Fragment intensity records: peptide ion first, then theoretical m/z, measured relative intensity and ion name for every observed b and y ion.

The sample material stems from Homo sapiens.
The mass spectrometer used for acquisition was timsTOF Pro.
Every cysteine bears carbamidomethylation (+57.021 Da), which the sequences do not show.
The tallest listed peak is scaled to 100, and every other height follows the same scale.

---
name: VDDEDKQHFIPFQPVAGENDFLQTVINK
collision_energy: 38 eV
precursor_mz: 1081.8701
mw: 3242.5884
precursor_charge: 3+
m_z: [330.130, 374.240, 574.199, 574.356, 702.294, 702.414, 724.873, 736.346, 800.376, 822.933, 898.436, 1009.023, 1026.987, 1065.565, 1077.594, 1084.008, 1114.480, 1139.099, 1191.637, 1227.564, 1271.598, 1324.617, 1377.701, 1471.685, 1492.227, 1599.744, 1644.859]
intensity: [58, 35, 43, 44, 43, 9, 24, 65, 23, 50, 100, 74, 69, 58, 21, 9, 20, 50, 20, 43, 24, 42, 28, 19, 22, 25, 39]
ion: ["b3", "y3", "b5", "y5", "b6", "y6", "y13^2+", "b12^2+", "b13^2+", "y15^2+", "b15^2+", "y18^2+", "b18^2+", "y19^2+", "y9", "b19^2+", "b9", "y20^2+", "y10", "b10", "b22^2+", "b11", "y12", "b12", "b26^2+", "b13", "y15"]

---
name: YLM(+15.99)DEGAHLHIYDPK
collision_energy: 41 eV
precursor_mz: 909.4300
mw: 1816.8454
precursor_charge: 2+
m_z: [244.166, 277.155, 359.193, 424.190, 522.256, 539.217, 635.340, 668.260, 772.399, 796.318, 885.483, 933.377, 1022.542, 1046.461, 1150.600, 1296.604, 1574.694]
intensity: [100, 30, 34, 26, 34, 15, 42, 23, 26, 81, 45, 28, 27, 40, 14, 36, 28]
ion: ["y2", "b2", "y3", "b3", "y4", "b4", "y5", "b5", "y6", "b7", "y7", "b8", "y8", "b9", "y10", "b11", "b13"]

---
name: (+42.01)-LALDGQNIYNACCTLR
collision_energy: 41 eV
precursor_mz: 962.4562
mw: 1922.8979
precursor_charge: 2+
m_z: [227.139, 288.203, 389.251, 455.250, 512.271, 549.281, 640.330, 709.312, 754.373, 780.349, 867.457, 894.392, 1030.520, 1057.455, 1144.563, 1170.539, 1215.600, 1284.582, 1375.631, 1469.662]
intensity: [6, 21, 21, 27, 26, 20, 100, 15, 32, 10, 32, 24, 13, 38, 19, 12, 5, 11, 11, 11]
ion: ["b2", "y2", "y3", "b4", "b5", "y4", "b6", "y5", "b7", "y6", "b8", "y7", "b9", "y8", "b10", "y9", "b11", "y10", "b12", "y12"]

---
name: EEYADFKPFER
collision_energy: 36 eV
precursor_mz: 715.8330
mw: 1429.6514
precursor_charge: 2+
m_z: [259.092, 422.156, 451.230, 548.283, 676.378, 755.288, 823.446, 938.473, 1009.510, 1172.573, 1256.547]
intensity: [35, 53, 28, 100, 50, 36, 76, 67, 45, 31, 36]
ion: ["b2", "b3", "y3", "y4", "y5", "b6", "y6", "y7", "y8", "y9", "b10"]

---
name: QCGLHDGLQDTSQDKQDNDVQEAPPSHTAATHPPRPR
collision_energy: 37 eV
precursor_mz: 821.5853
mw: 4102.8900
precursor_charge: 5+
m_z: [346.118, 441.200, 501.783, 505.230, 525.326, 552.307, 562.743, 596.261, 620.837, 622.378, 664.353, 711.288, 712.879, 759.437, 761.405, 768.309, 796.924, 861.445, 881.393, 925.474, 1002.559, 1078.451, 1124.479, 1127.985, 1211.086, 1225.527, 1256.536, 1292.054, 1683.739]
intensity: [39, 43, 42, 61, 27, 34, 29, 36, 75, 40, 28, 26, 46, 44, 100, 29, 46, 68, 32, 41, 27, 40, 43, 37, 32, 29, 13, 23, 16]
ion: ["b3", "b8^2+", "y9^2+", "b9^2+", "y4", "y10^2+", "b10^2+", "b5", "y11^2+", "y5", "y12^2+", "b6", "y13^2+", "y6", "y14^2+", "b7", "y15^2+", "y16^2+", "b8", "y17^2+", "y9", "b19^2+", "b10", "b20^2+", "y22^2+", "b11", "b22^2+", "b23^2+", "b15"]

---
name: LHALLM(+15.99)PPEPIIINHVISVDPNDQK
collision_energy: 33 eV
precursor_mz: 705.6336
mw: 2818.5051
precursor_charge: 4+
m_z: [251.150, 275.171, 322.187, 348.199, 390.198, 396.725, 435.271, 445.252, 504.241, 509.773, 548.355, 601.294, 683.341, 695.391, 716.321, 739.884, 792.444, 796.426, 815.389, 852.968, 853.477, 901.494, 902.421, 903.011, 966.015, 1014.542, 1015.505, 1018.539, 1063.068, 1114.574, 1115.592, 1251.633, 1365.676]
intensity: [35, 31, 34, 28, 24, 36, 27, 26, 29, 35, 100, 55, 33, 64, 25, 20, 9, 26, 13, 24, 17, 55, 21, 12, 18, 26, 24, 19, 17, 18, 5, 4, 23]
ion: ["b2", "y2", "b3", "b6^2+", "y3", "b7^2+", "b4", "b8^2+", "y4", "b9^2+", "b5", "y5", "y12^2+", "b6", "y6", "y13^2+", "b7", "y14^2+", "y7", "y15^2+", "b15^2+", "y16^2+", "y8", "b16^2+", "y17^2+", "y18^2+", "y9", "b9", "y19^2+", "y10", "b10", "y11", "y12"]

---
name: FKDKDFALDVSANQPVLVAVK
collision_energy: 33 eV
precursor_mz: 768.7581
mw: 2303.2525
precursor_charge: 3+
m_z: [246.181, 317.218, 363.250, 391.198, 416.287, 484.300, 519.293, 519.819, 529.371, 540.772, 590.306, 612.869, 628.439, 633.822, 634.320, 669.340, 725.492, 726.362, 781.388, 790.391, 852.425, 853.551, 965.509, 967.594, 994.528, 1030.047, 1038.631, 1080.536, 1125.663, 1179.604, 1337.674]
intensity: [51, 30, 48, 16, 32, 33, 33, 50, 31, 44, 33, 35, 25, 26, 20, 39, 100, 26, 27, 7, 14, 18, 25, 25, 34, 40, 25, 29, 6, 27, 12]
ion: ["y2", "y3", "y7^2+", "b3", "y4", "y9^2+", "b4", "y10^2+", "y5", "b9^2+", "b10^2+", "y12^2+", "y6", "b11^2+", "b5", "b12^2+", "y7", "b13^2+", "b6", "b14^2+", "b7", "y8", "b8", "y9", "b18^2+", "b19^2+", "y10", "b9", "y11", "b10", "b12"]

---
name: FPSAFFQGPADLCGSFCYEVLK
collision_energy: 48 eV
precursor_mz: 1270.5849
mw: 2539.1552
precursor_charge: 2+
m_z: [359.265, 550.266, 697.334, 811.402, 825.393, 882.414, 958.470, 1045.502, 1278.615]
intensity: [45, 86, 100, 23, 79, 66, 25, 38, 38]
ion: ["y3", "b5", "b6", "y6", "b7", "b8", "y7", "y8", "b12"]

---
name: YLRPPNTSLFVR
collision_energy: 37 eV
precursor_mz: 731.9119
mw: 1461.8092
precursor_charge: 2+
m_z: [274.187, 433.256, 621.372, 836.462, 929.484, 933.515, 1030.568, 1288.705]
intensity: [61, 100, 22, 49, 12, 45, 25, 12]
ion: ["y2", "b3", "y5", "y7", "b8", "y8", "y9", "b11"]

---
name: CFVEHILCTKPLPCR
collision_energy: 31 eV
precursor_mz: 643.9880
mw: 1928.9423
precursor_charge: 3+
m_z: [308.106, 321.673, 337.142, 385.721, 393.684, 407.175, 432.202, 436.245, 450.226, 516.260, 530.241, 536.217, 545.286, 572.802, 629.344, 642.339, 644.812, 673.276, 693.339, 697.873, 749.881, 762.395, 770.434, 786.360, 798.407, 811.929, 871.482, 885.463, 899.444, 1031.512, 1059.475, 1144.597, 1160.523, 1257.681]
intensity: [9, 10, 16, 6, 8, 18, 17, 5, 5, 5, 7, 7, 5, 8, 9, 100, 8, 10, 8, 12, 8, 9, 6, 16, 4, 25, 7, 8, 8, 2, 3, 4, 10, 5]
ion: ["b2", "y5^2+", "b5^2+", "y6^2+", "b6^2+", "b3", "y3", "y7^2+", "b7^2+", "y8^2+", "b8^2+", "b4", "y4", "y9^2+", "y10^2+", "y5", "b10^2+", "b5", "b11^2+", "y11^2+", "b12^2+", "y12^2+", "y6", "b6", "b13^2+", "y13^2+", "y7", "y14^2+", "b7", "y8", "b8", "y9", "b9", "y10"]